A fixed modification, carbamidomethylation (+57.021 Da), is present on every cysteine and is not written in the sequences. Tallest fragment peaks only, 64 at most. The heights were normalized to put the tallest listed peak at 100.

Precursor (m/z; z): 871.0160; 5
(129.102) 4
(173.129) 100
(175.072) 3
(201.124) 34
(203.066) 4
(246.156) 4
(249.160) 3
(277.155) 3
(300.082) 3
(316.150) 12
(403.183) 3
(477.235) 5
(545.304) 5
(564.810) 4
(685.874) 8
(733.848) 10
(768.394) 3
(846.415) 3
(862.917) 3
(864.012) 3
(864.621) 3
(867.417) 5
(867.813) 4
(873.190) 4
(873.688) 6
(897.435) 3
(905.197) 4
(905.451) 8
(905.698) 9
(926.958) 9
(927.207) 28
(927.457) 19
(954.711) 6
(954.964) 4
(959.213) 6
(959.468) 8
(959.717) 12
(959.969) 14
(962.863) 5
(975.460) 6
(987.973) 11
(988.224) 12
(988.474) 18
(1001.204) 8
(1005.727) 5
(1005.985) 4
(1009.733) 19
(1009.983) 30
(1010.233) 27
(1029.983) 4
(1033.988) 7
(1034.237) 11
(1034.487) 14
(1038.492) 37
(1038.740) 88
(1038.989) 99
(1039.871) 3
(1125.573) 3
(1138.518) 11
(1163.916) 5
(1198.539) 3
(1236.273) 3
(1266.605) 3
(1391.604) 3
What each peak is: 564.810 (y10^2) | 685.874 (y12^2 +IE) | 201.124 (b2 +SL) | 316.150 (b3 +D) | 403.183 (b4 +S) | 129.102 (y1-H2O) | 173.129 (a2) | 867.417 (precursor-H2O^5)
What it could be:
1) SLDSDESEDEEDDYQQKRKGVEGLIDIENPNRVAQTTK (60%)
2) something unlisted (40%)

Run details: Species of origin: Homo sapiens. Conditions of this sample: strain: K562; material: cytoplasmic fraction; extract: total protein; method: nanoLC-MS/MS Q Exactive Plus, data-dependent. Proteolysis was carried out with trypsin. The peptide ions were fragmented by HCD.